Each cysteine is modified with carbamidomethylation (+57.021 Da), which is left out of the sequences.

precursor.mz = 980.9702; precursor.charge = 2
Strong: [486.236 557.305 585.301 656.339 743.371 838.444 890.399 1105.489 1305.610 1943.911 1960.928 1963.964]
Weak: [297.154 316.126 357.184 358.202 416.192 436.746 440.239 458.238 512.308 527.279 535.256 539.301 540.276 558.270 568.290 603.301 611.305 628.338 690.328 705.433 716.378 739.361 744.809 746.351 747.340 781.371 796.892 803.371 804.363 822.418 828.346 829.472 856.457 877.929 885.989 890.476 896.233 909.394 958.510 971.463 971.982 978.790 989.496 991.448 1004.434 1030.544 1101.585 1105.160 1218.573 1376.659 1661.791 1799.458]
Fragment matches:
585.301 → y4
656.339 → y5
743.371 → y6
1305.610 → b12
1376.659 → b13
804.363 → b7-H2O
971.982 → precursor-H2O 2+
1960.928 → precursor
Putative peptide: VDPSYLM(ox)LPGESARLHC
Certainty: very weak, 30%
Competing matches: other - moderate, 70%
Neutral mass: 1959.926 Da

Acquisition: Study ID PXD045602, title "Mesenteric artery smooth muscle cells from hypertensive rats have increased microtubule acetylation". The sample was obtained from Rattus norvegicus. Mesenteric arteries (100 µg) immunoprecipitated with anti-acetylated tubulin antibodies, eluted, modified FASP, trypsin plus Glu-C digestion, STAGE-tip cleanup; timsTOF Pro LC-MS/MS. Conditions of this sample: material: mesenteric artery; extract: anti-acetylated tubulin immunoprecipitation, trypsin and Glu-C digest. Protease used: trypsin. The instrument used was timsTOF Pro. Charge deconvolution was applied to those fragments whose charge was readable.